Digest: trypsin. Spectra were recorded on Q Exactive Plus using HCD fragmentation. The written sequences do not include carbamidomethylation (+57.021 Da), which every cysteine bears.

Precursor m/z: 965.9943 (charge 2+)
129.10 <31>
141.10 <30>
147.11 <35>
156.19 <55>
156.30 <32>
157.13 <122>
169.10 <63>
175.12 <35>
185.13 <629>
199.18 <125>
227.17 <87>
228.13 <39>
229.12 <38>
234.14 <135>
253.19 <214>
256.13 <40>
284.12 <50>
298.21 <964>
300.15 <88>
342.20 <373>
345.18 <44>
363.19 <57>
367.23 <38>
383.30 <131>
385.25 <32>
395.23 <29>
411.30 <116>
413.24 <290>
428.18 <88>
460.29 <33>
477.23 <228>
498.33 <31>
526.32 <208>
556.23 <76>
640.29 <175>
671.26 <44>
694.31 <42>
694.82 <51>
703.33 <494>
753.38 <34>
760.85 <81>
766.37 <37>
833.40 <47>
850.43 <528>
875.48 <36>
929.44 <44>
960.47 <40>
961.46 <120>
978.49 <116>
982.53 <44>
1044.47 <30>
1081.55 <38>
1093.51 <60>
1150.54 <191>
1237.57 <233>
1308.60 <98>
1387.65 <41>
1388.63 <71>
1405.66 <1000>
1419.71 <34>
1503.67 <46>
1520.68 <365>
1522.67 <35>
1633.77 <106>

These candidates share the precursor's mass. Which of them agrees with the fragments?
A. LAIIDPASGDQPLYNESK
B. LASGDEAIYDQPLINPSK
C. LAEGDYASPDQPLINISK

Selected: A, LAIIDPASGDQPLYNESK. Number of matched b and y ions: 22 for A, 3 for B and 3 for C.

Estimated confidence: 99%
Matched peaks: {"y1-H2O": 129.10, "PA-CO internal": 141.10, "y1": 147.11, "a2": 157.13, "PA internal": 169.10, "b2": 185.13, "II-CO internal": 199.18, "II internal": 227.17, "ID internal": 229.12, "y2": 234.14, "PAS internal": 256.13, "DPA internal": 284.12, "b3": 298.21, "IID internal": 342.20, "y3-H2O": 345.18, "y3": 363.19, "a4": 383.30, "b4": 411.30, "AIID internal": 413.24, "PASGD internal": 428.18, "y4": 477.23, "a5": 498.33, "b5": 526.32, "PASGDQ internal": 556.23, "y5": 640.29, "y13-NH3^2": 694.82, "y13^2": 703.33, "y6": 753.38, "y14^2": 760.85, "y7-NH3": 833.40, "y7": 850.43, "y8-H2O": 960.47, "y8-NH3": 961.46, "y8": 978.49, "b11": 1081.55, "y9": 1093.51, "y10": 1150.54, "y11": 1237.57, "y12": 1308.60, "y13-H2O": 1387.65, "y13-NH3": 1388.63, "y13": 1405.66, "y14-NH3": 1503.67, "y14": 1520.68, "y15": 1633.77}